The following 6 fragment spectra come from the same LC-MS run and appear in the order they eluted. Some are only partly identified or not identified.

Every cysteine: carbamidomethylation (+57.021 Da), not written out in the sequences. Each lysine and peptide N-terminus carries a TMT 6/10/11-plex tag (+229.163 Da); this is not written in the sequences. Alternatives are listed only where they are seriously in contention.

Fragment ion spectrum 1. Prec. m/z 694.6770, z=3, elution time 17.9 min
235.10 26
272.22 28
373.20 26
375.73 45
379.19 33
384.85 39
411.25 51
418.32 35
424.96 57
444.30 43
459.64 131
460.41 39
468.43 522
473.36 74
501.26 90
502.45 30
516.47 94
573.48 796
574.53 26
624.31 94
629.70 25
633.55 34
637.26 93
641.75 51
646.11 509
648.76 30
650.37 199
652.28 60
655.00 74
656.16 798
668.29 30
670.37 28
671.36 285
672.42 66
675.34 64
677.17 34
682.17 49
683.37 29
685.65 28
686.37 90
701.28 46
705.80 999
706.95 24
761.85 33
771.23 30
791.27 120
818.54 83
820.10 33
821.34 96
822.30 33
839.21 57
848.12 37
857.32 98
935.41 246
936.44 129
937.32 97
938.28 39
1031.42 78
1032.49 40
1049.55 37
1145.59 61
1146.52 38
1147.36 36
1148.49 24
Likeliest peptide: TSPSS[+79.9663]PAPLPHQEATPR
ID confidence: tentative, 40%
Close rivals: TSPS[+79.9663]SPAPLPHQEATPR [speculative, 35%]; TS[+79.9663]PSSPAPLPHQEATPR [speculative, 20%]; T[+79.9663]SPSSPAPLPHQEATPR [speculative, 5%]
Protein: Anion exchange protein 2 (SLC4A2, P04920)
Taxon: Homo sapiens
Explained peaks, taking the likeliest candidate: 272.22 y(2) +PR; 373.20 y(3) +T; 444.30 y(4) +A; 701.28 y(6) +QE; 935.41 y(8) +PH; 468.43 y(8)²⁺; 1145.59 y(10) +PL; 418.32 b(2) +TS; 820.10 b(13)²⁺; 821.34 y(7)-NH3; 671.36 b(5)-H3PO4; 1049.55 b(9)-H3PO4; 857.32 b(15)-H3PO4²⁺; 459.64 y(8)-NH3²⁺ or y(8)-H2O²⁺; 573.48 y(10)²⁺ or y(5); 672.42 b(5)-H3PO4 iso1; 822.30 y(7)-NH3 iso1; 936.44 y(8) iso1

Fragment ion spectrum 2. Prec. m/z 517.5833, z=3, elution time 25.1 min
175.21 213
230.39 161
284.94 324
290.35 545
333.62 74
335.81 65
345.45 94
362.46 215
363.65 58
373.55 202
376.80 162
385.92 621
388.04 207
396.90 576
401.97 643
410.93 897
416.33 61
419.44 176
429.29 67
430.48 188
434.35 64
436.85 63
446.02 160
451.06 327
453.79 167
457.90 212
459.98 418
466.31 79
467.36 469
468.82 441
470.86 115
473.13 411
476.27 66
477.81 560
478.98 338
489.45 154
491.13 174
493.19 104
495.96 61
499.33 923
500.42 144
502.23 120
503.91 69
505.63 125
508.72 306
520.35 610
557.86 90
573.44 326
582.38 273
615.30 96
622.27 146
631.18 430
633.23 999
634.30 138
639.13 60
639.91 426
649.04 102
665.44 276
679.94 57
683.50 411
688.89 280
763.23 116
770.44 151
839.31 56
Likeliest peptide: SLS[+79.9663]PSHLTEDR
ID confidence: good, 85%
Close rivals: S[+79.9663]LSPSHLTEDR [speculative, 15%]
Modifications: phosphorylation on S3
Mass error: -3.8 ppm
Protein: Zinc finger CCCH domain-containing protein 13 (ZC3H13, Q5T200)
Taxon: Homo sapiens
Order not shown by the fragments: S1-L2
Explained peaks, taking the likeliest candidate: 175.21 y(1) +R; 290.35 y(2) +D; 419.44 y(3) +E; 520.35 y(4) +T; 633.23 y(5) +L; 770.44 y(6) +H; 385.92 y(6)²⁺; 429.29 y(7)²⁺ +S; 477.81 y(8)²⁺ +P; 430.48 b(2) +SL; 459.98 b(6)²⁺; 688.89 b(10)²⁺; 502.23 y(4)-H2O; 499.33 b(3)-H3PO4; 683.50 b(5)-H3PO4; 410.93 b(6)-H3PO4²⁺; 467.36 b(7)-H3PO4²⁺; 557.86 b(8)-H2O²⁺; 582.38 b(9)-H3PO4²⁺; 639.91 b(10)-H3PO4²⁺; 679.94 b(10)-H2O²⁺; 500.42 b(3)-H3PO4 iso1; 634.30 y(5) iso1

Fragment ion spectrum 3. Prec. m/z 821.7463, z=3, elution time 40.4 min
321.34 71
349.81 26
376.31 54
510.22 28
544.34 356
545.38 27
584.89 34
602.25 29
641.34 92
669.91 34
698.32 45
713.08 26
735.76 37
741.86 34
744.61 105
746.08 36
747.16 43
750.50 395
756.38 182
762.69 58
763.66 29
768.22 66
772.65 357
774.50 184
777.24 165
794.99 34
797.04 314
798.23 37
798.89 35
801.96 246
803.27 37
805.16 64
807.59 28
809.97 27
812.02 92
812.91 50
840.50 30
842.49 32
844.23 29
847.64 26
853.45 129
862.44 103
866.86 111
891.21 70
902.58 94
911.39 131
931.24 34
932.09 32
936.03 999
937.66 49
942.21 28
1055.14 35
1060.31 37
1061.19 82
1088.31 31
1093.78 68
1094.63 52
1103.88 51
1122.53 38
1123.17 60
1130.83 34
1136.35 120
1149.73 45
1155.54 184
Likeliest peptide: ESRPGLVTVTS[+79.9663]SQST[+79.9663]PAK
ID confidence: tentative, 40%
Close rivals: ESRPGLVTVT[+79.9663]SSQST[+79.9663]PAK [speculative, 25%]; ESRPGLVTVTSS[+79.9663]QST[+79.9663]PAK [speculative, 10%]; ESRPGLVT[+79.9663]VTSSQST[+79.9663]PAK [speculative, 5%]; another sequence or form [speculative, 20%]
Protein: Denticleless protein homolog (DTL, Q9NZJ0)
Taxon: Homo sapiens
Explained peaks, taking the likeliest candidate: 376.31 y(1) +K; 544.34 y(3) +PA; 602.25 b(3) +ESR; 756.38 b(5) +PG; 584.89 b(9)²⁺; 842.49 y(6)-H3PO4; 777.24 b(13)-H3PO4²⁺; 911.39 b(15)-H3PO4²⁺; 545.38 y(3) iso1

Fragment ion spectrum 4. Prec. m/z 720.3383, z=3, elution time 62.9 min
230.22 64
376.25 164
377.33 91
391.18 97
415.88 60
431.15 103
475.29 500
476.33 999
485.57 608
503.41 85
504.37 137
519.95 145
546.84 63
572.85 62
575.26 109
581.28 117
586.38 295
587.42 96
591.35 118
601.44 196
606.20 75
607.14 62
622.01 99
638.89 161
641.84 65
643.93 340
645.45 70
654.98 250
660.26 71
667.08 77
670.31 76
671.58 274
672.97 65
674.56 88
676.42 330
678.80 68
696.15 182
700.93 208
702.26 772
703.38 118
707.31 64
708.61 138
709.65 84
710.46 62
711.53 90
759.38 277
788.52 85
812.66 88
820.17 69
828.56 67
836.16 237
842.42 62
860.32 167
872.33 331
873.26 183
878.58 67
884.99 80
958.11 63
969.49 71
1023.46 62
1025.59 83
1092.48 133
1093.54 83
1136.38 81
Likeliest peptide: SNSGLATYS[+79.9663]PPMGPVSER
ID confidence: firm, 98%
Modifications: phosphorylation on S9
Mass error: -1.8 ppm
Protein: Neurofibromin (NF1, P21359)
Taxon: Homo sapiens
Order not shown by the fragments: S1-N2, S3-G4, L5-A6, P11-V15, S16-R18
Explained peaks: 391.18 y(3) +SER; 872.33 y(8); 969.49 y(9) +P; 485.57 y(9)²⁺; 1136.38 y(10) +S[+79.9663]; 700.93 y(12)²⁺ +TY; 431.15 b(2) +SN; 575.26 b(4) +SG; 759.38 b(6) +LA; 860.32 b(7) +T; 1023.46 b(8) +Y; 884.99 b(15)²⁺; 476.33 y(9)-H2O²⁺; 519.95 y(10)-H3PO4²⁺; 601.44 y(11)-H3PO4²⁺; 670.31 b(5)-H2O; 842.42 b(7)-H2O; 1092.48 b(9)-H3PO4; 546.84 b(9)-H3PO4²⁺; 836.16 b(15)-H3PO4²⁺; 660.26 a(5); 873.26 y(8) iso1; 1093.54 b(9)-H3PO4 iso1

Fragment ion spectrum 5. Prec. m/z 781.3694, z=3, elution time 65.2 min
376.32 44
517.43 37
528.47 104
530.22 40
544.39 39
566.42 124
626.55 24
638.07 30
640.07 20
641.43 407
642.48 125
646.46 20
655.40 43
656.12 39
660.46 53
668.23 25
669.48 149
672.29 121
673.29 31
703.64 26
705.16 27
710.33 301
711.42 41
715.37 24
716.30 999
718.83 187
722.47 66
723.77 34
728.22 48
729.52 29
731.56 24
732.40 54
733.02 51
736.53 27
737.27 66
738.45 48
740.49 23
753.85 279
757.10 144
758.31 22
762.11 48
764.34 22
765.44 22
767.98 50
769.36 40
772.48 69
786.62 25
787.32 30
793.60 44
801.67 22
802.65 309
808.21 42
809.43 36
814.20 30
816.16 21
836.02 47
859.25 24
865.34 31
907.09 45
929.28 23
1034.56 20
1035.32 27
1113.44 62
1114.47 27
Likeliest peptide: VEVDGS[+79.9663]LSDSHVS[+79.9663]PPAK
ID confidence: tentative, 45%
Close rivals: VEVDGSLS[+79.9663]DSHVS[+79.9663]PPAK [tentative, 40%]; VEVDGSLSDS[+79.9663]HVS[+79.9663]PPAK [speculative, 10%]
Protein: ATPase family AAA domain-containing protein 2B (ATAD2B, Q9ULI0)
Taxon: Homo sapiens
Explained peaks, taking the likeliest candidate: 376.32 y(1) +K; 544.39 y(3) +PA; 641.43 y(4) +P; 808.21 y(5) +S[+79.9663]; 566.42 y(8)²⁺ +SHV; 672.29 b(4); 710.33 y(5)-H3PO4; 669.48 b(11)-H3PO4²⁺; 802.65 b(13)-H3PO4²⁺; 642.48 y(4) iso1; 673.29 b(4) iso1

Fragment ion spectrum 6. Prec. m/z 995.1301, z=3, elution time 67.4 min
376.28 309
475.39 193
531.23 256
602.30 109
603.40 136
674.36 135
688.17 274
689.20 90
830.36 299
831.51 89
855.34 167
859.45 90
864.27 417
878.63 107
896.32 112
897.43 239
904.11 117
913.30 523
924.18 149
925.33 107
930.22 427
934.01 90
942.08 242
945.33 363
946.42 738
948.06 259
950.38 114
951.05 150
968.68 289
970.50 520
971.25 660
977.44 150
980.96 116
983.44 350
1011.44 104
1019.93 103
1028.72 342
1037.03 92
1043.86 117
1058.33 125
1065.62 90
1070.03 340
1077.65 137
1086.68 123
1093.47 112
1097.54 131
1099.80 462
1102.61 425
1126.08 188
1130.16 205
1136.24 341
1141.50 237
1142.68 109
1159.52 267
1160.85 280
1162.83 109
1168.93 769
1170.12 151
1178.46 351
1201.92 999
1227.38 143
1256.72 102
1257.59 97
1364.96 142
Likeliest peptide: SVDALDDLTPPSTAESGSRS[+79.9663]PTSNGGR
ID confidence: fair, 80%
Close rivals: another sequence or form [speculative, 20%]
Explained peaks: 688.17 y(7); 855.34 y(8) +S[+79.9663]; 1011.44 y(9) +R; 864.27 y(17)²⁺; 1019.93 y(20)²⁺ +LTP; 1077.65 y(21)²⁺ +D; 531.23 b(3) +SVD; 602.30 b(4) +A; 830.36 b(6) +LD; 945.33 b(7) +D; 1058.33 b(8) +L; 1159.52 b(9) +T; 1256.72 b(10) +P; 1126.08 y(22)-H2O²⁺; 1141.50 b(9)-H2O; 1099.80 b(20)-H3PO4²⁺; 913.30 y(18)²⁺ or y(9)-H3PO4; 689.20 y(7) iso1; 831.51 b(6) iso1; 1142.68 b(9)-H2O iso1; 1257.59 b(10) iso1

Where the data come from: Sample: Homo sapiens. Nuclear/cytosolic fractionation; LysC/trypsin digestion, TMT labelling and pooling, Fe-NTA phosphopeptide enrichment, high-pH reversed-phase fractionation (6 fractions); nanoLC on Accucore150 C18, Orbitrap Fusion Lumos, SPS-MS3 TMT. The sample: strain: HEK293T; material: cells; extract: phosphopeptide enrichment (Fe-NTA); fraction: 4. Proteolysis: trypsin. The instrument in this experiment was Orbitrap Fusion Lumos; ions were fragmented by CID. Fragment masses are of low resolution, good to about 0.5 m/z.